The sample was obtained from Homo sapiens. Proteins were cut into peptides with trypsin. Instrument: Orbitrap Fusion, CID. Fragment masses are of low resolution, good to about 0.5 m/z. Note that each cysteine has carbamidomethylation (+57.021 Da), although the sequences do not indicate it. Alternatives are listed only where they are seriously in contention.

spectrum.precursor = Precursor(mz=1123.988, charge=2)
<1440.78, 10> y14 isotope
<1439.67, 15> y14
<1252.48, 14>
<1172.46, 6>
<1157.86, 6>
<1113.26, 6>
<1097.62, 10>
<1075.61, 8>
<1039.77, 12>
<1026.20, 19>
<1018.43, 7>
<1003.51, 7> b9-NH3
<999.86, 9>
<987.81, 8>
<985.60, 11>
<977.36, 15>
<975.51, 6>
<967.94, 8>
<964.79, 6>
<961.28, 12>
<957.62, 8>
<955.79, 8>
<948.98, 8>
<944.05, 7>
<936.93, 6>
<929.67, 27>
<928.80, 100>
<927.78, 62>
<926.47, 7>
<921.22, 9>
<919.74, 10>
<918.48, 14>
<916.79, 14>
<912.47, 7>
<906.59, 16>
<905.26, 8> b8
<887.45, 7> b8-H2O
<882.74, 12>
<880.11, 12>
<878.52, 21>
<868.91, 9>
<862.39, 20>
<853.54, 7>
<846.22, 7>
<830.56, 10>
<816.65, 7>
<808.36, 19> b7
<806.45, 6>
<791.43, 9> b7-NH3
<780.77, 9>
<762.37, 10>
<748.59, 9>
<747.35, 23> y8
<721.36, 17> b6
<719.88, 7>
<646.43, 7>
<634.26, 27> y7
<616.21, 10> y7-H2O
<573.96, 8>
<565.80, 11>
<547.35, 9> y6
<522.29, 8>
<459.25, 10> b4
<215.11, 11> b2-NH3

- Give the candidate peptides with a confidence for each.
  - ACQVDFSPDMSYVISGDGNGK (0.99)

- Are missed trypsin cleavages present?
  No, none.